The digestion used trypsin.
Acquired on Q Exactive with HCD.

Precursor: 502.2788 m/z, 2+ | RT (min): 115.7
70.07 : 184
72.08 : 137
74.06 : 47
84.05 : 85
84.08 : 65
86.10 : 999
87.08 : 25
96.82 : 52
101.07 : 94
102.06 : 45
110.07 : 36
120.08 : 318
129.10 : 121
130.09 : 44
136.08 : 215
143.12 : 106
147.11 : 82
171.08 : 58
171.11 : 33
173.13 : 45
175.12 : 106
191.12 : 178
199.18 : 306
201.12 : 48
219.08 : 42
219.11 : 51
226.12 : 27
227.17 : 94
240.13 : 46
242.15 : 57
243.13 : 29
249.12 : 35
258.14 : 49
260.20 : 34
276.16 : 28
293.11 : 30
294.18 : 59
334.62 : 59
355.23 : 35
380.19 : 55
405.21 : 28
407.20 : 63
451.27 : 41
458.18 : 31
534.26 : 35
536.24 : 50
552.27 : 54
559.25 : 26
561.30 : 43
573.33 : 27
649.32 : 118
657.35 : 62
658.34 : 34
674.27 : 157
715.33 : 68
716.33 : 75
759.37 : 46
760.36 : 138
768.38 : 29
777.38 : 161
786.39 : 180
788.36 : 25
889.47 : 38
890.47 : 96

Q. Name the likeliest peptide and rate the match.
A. ILQLEMEK (0.99)

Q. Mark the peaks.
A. immonium E-H2O (84.05) | immonium K-NH3 (84.08) | immonium L/I (86.10) | immonium Q (101.07) | immonium E (102.06) | y1-H2O (129.10) | y1-NH3 (130.09) | y1 (147.11) | a2 (199.18) | b2 (227.17) | LQ internal (242.15) | LE internal (243.13) | y2-H2O (258.14) | b3 (355.23) | y6-H2O 2+ (380.19) | y3 (407.20) | y4 (536.24) | y5 (649.32) | y6-H2O (759.37) | y6-NH3 (760.36) | y6 (777.38) | y7 (890.47)